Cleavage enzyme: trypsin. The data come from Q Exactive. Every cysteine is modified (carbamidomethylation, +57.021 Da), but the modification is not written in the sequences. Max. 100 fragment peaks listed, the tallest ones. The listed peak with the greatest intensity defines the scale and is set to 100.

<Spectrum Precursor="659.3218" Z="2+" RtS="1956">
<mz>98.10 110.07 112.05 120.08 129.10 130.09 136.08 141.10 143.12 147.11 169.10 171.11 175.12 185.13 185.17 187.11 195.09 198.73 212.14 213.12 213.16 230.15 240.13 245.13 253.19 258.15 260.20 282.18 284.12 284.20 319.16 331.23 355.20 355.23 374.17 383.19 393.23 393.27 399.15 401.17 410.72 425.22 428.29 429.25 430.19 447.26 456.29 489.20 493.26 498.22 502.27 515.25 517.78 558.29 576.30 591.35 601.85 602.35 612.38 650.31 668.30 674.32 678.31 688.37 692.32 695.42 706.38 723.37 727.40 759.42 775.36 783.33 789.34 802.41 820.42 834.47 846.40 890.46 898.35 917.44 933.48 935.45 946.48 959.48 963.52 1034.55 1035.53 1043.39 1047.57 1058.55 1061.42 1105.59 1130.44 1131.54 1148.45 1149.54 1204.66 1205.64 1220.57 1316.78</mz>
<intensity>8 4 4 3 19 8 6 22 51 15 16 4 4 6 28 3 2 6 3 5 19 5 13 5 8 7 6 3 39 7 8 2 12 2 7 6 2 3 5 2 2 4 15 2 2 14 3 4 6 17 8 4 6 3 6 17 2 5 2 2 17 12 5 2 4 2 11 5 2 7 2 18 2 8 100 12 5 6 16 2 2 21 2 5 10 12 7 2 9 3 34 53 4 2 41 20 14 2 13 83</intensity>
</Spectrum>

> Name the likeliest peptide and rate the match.
PADVDPFEKGDK (0.99)

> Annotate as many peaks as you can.
ion	m/z
Imm-F	120.08
y1-H2O	129.10
y1-NH3	130.09
a2	141.10
y1	147.11
b2	169.10
b3	284.12
y3	319.16
a4	355.20
int. PFE	374.17
b4	383.19
int. ADVD	401.17
y7(2+)	410.72
y4-H2O	429.25
int. EKGD	430.19
y4	447.26
int. DPFE	489.20
b5	498.22
int. PFEK	502.27
y5-H2O	558.29
y5	576.30
precursor-H2O(2+)	650.31
int. PFEKGD	674.32
y6	723.37
y7-H2O	802.41
y7	820.42
y8-H2O	917.44
y8	935.45
y10-H2O	1131.54
y10	1149.54
y11	1220.57